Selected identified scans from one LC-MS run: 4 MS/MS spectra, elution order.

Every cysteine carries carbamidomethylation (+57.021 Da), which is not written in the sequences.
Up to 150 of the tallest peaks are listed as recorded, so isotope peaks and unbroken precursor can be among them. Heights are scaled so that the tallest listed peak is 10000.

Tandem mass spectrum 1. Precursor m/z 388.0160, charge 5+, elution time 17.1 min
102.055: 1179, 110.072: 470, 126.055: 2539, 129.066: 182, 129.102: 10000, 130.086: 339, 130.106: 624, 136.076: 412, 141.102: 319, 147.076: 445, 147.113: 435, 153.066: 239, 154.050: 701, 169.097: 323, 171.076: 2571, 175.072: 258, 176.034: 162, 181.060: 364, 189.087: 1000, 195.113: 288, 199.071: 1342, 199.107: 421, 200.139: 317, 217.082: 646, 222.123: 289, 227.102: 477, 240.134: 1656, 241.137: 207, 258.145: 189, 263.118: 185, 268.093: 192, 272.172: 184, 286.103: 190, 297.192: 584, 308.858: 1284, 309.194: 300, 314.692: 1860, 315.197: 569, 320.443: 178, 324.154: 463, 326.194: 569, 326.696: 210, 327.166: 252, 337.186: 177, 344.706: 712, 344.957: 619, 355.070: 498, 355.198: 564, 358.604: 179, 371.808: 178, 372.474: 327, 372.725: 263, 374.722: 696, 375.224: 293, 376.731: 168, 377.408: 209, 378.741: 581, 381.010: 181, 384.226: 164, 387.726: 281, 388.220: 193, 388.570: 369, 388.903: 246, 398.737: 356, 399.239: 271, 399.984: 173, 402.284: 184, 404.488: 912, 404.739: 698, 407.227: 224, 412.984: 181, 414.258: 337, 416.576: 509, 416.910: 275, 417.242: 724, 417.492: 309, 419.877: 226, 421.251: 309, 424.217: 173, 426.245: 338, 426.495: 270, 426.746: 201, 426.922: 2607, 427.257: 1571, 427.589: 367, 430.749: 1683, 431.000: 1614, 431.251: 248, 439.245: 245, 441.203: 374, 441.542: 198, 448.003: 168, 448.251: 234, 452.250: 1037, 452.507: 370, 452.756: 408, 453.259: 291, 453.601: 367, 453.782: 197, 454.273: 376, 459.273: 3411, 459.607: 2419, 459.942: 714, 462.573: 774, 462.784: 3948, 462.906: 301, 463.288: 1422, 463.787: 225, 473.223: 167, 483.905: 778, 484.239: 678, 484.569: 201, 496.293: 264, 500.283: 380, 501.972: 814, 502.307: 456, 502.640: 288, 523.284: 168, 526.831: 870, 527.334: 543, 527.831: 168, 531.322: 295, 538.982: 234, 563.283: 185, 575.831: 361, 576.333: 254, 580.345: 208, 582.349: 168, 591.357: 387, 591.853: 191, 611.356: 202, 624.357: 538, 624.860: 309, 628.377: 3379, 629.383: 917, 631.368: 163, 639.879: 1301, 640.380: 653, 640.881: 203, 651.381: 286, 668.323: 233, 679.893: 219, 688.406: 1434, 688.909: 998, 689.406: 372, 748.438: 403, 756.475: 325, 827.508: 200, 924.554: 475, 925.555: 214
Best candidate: ESSEKPPEKPAKPERVK
Confidence: 99%
Lower-ranked matches: none found
Monoisotopic mass: 1935.0425 Da; Backbone bonds with an ion: 13 of 16
Interpreted peaks: y1-H2O at 129.102; y8++ at 462.784; y12+++ at 459.273; y5 at 628.377; y11+++ at 426.922; y12+++ M+1 at 459.607; y5++ at 314.692; y11+++ M+1 at 427.257; y12++ at 688.406; y8++ M+1 at 463.288; b2-H2O at 199.071; y11++ at 639.879; y8+++ at 308.858; a1 at 102.055; internal EKPP at 452.250; a2 at 189.087; y12++ M+1 at 688.909; y5 M+1 at 629.383; y9++ at 526.831; y13+++ at 501.972; y12+++ M+2 at 459.942; y11++ M+1 at 640.380; b2 at 217.082; y1-H2O M+1 at 130.106; internal KPA at 297.192; y6++ at 378.741; y5++ M+1 at 315.197; internal EKP at 355.198; y9++ M+1 at 527.334; y8 at 924.554; internal PPE at 324.154; y13+++ M+1 at 502.307; y1 at 147.113; y10++ at 591.357; y8-NH3++ at 454.273; y12++ M+2 at 689.406; y11+++ M+2 at 427.589; y1-NH3 at 130.086; y7++ at 414.258; y6 at 756.475; y8+++ M+1 at 309.194; y4 at 531.322; y13+++ M+2 at 502.640; internal PEKPAK at 651.381; y8++ M+2 at 463.787; y12-NH3++ at 679.893; y8 M+1 at 925.555; y11++ M+2 at 640.881; y5-NH3 at 611.356; y7 at 827.508; y8-H2O++ at 453.782; y10++ M+1 at 591.853; b3-H2O at 286.103; y3 at 402.284; internal EKP-H2O at 337.186; y10-H2O++ at 582.349; y9++ M+2 at 527.831; internal PEKPA at 523.284; y11-NH3++ at 631.368

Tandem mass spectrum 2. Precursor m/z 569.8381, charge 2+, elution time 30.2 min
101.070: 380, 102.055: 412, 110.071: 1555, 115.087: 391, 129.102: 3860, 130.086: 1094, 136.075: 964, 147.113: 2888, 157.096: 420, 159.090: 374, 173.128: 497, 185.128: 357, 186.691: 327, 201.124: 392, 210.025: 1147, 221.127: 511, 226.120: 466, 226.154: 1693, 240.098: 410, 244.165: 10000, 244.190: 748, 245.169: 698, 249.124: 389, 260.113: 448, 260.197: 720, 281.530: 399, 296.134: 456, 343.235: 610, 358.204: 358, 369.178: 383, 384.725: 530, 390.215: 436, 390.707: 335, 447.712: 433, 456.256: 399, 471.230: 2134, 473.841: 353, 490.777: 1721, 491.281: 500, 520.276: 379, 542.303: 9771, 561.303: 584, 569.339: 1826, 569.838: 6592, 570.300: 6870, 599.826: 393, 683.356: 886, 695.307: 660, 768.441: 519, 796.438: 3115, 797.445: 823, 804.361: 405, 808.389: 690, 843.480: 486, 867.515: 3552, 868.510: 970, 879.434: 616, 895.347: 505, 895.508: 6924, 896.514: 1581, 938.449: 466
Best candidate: NARGQVGLVPK
Confidence: 90%
Lower-ranked matches: none found
Monoisotopic mass: 1137.6618 Da; Backbone bonds with an ion: 4 of 10
Interpreted peaks: y2 at 244.165; b9 at 895.508; p++ at 569.838; y1-H2O at 129.102; a9 at 867.515; b8 at 796.438; y1 at 147.113; y2-H2O at 226.154; b9 M+1 at 896.514; y1-NH3 at 130.086; b7 at 683.356; b8 M+1 at 797.445; y2 M+1 at 245.169; y3 at 343.235; a8 at 768.441; b8-NH3++ at 390.215; immonium Q at 101.070

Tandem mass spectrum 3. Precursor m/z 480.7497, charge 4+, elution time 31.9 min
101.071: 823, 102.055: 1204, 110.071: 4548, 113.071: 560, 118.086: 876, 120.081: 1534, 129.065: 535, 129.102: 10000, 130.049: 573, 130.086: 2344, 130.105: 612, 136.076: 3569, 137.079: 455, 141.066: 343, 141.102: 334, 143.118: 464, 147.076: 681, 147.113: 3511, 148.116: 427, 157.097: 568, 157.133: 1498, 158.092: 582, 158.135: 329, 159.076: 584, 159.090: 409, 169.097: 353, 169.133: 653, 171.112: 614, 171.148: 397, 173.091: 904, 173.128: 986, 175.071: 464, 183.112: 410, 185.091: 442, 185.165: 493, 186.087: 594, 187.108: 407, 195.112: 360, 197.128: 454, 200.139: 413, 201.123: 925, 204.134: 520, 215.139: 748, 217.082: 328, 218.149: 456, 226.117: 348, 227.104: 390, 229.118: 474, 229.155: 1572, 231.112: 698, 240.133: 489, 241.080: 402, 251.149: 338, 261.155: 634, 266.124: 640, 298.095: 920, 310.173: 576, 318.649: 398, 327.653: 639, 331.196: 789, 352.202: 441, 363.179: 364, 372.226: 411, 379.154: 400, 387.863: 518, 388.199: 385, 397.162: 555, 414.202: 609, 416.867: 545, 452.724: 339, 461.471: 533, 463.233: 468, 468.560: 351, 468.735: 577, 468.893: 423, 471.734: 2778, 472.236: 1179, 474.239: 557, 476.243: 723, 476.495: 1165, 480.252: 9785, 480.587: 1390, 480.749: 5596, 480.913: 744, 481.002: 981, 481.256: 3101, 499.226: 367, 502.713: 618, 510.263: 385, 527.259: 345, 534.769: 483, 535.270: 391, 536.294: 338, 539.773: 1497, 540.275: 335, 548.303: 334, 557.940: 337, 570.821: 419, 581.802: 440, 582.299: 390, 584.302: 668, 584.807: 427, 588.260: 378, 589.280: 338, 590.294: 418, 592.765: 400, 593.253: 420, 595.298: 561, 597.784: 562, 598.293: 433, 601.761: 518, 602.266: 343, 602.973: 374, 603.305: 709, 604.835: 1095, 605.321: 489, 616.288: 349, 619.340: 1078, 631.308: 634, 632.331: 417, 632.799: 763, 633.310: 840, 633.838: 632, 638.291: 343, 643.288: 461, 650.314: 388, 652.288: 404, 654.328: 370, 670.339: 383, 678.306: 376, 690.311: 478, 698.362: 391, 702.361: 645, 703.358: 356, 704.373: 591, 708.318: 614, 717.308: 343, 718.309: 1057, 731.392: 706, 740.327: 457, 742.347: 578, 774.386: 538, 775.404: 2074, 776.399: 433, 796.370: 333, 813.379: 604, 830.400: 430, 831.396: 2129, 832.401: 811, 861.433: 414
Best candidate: HCVKEVVEAHVDQKNK
Confidence: 99%
Lower-ranked matches: none found
Monoisotopic mass: 1918.9683 Da; Backbone bonds with an ion: 11 of 15
Interpreted peaks: y1-H2O at 129.102; p++++ at 480.749; immonium H at 110.071; y1 at 147.113; y1-NH3 at 130.086; immonium E at 102.055; p-NH3++++ at 476.495; p++++ M+1 at 481.002; b2 at 298.095; immonium Q at 101.071; p-H2O++++ at 476.243; y6 at 731.392; y10++ at 584.302; b5++ at 327.653; y2 at 261.155; y11++ at 633.838; y1-H2O M+1 at 130.105; b10++ at 595.298; b3 at 397.162; y9++ at 534.769; b14++ at 830.400; y1 M+1 at 148.116; y10++ M+1 at 584.807; b12+++ M+1 at 468.893; y5 at 632.331; y3-NH3 at 372.226; b3-H2O at 379.154; b5-H2O++ at 318.649; y9++ M+1 at 535.270; y12++ at 698.362; internal CVK at 388.199; b12+++ at 468.560

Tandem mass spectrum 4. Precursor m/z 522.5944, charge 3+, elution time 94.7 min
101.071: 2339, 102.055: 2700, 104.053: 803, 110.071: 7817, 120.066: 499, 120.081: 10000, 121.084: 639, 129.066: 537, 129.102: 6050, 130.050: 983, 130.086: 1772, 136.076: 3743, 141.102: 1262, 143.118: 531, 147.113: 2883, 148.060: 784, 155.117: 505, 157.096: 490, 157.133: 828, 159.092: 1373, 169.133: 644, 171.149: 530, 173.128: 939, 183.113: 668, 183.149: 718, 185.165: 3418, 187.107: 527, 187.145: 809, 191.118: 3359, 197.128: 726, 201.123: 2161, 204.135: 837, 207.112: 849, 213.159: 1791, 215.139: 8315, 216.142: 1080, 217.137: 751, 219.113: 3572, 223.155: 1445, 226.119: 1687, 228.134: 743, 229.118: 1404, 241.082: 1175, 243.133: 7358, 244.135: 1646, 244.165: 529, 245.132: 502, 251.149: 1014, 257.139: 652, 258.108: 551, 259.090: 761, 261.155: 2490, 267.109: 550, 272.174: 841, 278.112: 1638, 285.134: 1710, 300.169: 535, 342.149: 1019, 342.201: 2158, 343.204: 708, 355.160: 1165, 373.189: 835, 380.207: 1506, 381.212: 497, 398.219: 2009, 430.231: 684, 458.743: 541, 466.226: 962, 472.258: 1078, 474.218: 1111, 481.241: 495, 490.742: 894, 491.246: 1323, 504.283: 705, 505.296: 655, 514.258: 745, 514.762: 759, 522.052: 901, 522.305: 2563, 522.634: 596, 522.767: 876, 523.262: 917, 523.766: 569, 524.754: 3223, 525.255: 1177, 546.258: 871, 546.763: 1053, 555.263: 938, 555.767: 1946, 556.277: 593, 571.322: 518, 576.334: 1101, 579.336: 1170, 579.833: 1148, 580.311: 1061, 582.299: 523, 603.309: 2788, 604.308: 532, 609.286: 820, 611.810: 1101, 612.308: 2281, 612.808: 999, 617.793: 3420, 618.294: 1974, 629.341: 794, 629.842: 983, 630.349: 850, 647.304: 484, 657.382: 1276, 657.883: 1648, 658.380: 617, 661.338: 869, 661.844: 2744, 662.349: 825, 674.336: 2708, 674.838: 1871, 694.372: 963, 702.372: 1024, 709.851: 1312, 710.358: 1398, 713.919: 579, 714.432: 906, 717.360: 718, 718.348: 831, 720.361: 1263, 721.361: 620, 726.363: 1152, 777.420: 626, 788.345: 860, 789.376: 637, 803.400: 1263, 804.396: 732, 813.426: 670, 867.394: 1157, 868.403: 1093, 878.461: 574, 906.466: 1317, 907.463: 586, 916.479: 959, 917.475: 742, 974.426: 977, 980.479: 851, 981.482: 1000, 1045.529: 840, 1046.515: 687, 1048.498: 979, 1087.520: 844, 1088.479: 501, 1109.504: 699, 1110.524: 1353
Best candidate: FALWSGRTPSSDNK
Confidence: 90%
Lower-ranked matches: none found
Monoisotopic mass: 1564.7634 Da; Backbone bonds with an ion: 8 of 13
Interpreted peaks: immonium F at 120.081; y1-H2O at 129.102; b2 at 219.113; y11++ at 617.793; a2 at 191.118; y10++ at 524.754; y1 at 147.113; y12++ at 674.336; y2 at 261.155; y11++ M+1 at 618.294; y12++ M+1 at 674.838; y1-NH3 at 130.086; y13++ M+1 at 710.358; immonium W at 159.092; y13++ at 709.851; y10++ M+1 at 525.255; y10 at 1048.498; y11-NH3++ at 609.286; immonium F M+1 at 121.084; y9++ at 481.241; y6 at 647.304

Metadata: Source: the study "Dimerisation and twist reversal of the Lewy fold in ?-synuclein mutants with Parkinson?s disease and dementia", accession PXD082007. Sample species: Homo sapiens. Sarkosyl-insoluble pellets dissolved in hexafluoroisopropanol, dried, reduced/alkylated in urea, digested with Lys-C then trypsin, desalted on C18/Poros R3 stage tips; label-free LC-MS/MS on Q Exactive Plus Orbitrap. Recorded for this sample: material: brain; extract: sarkosyl-insoluble fraction; method: label-free LC-MS/MS, Q Exactive Plus. The digesting enzyme was trypsin. The data were collected using HCD fragmentation.